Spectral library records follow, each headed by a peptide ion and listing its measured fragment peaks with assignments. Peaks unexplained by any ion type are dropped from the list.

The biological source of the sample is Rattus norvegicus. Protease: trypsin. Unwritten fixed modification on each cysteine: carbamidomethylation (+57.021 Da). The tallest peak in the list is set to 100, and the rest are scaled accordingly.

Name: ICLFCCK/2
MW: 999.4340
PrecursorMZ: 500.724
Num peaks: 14
120.08 88 immonium F
129.10 82 y1-H2O
130.09 56 y1-NH3
133.04 92 immonium C(cam)
147.11 83 y1
246.13 100 a2
274.12 73 b2
289.13 19 y2-H2O
307.14 88 y2
421.19 36 int. CLF
467.17 87 y3
614.24 64 y4
727.32 26 y5
887.35 30 y6
Est. probability: 99%

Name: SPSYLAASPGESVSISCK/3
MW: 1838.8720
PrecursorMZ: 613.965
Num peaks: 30
102.06 40 immonium E
129.10 53 y1-H2O
130.09 18 y1-NH3
133.04 43 immonium C(cam)
136.08 64 immonium Y
147.11 44 y1
157.10 52 a2
167.08 17 b2-H2O
185.09 53 b2
224.10 9 int. SPG-H2O
242.11 10 int. SPG
254.11 21 b3-H2O
256.13 20 int. ASP
272.12 16 b3
284.12 51 int. PGE
307.14 75 y2
330.14 16 int. PSY-H2O
348.15 20 int. PSY
371.15 19 int. SPGE
394.17 98 y3
417.17 16 b4-H2O
461.24 19 int. PSYL
507.26 23 y4
548.27 17 b5
594.29 100 y5
619.31 17 b6
690.34 14 b7
759.36 17 b8-H2O
780.39 19 y7
966.45 15 y9
Est. probability: 99%